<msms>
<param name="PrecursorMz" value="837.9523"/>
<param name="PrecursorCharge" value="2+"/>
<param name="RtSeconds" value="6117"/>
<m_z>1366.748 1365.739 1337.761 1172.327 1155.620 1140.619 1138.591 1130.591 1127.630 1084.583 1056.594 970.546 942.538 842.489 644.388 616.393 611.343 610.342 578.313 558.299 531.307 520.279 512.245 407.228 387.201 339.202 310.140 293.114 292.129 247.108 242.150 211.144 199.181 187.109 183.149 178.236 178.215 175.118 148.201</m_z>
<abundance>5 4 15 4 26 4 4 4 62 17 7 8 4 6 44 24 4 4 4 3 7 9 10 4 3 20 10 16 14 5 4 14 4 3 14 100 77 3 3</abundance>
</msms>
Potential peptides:
* [+57.0215]-RFGLLPTQNAPLQY, 65%
Identified fragments: 292.129 [y2-H2O], 293.114 [y2-NH3], 310.140 [y2], 339.202 [internal PLQ], 512.245 [internal PTQNA], 520.279 [y4], 531.307 [b4], 578.313 [b10^2+], 616.393 [a5], 644.388 [b5], 842.489 [b7], 970.546 [b8], 1056.594 [a9], 1084.583 [b9], 1127.630 [a10], 1138.591 [b10-NH3], 1155.620 [b10], 1337.761 [a12], 1365.739 [b12], 1366.748 [b12 isotope]

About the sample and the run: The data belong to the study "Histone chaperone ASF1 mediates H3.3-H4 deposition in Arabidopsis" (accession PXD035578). Source organism: Arabidopsis thaliana. Cleavage enzyme: trypsin. Fragmentation: HCD.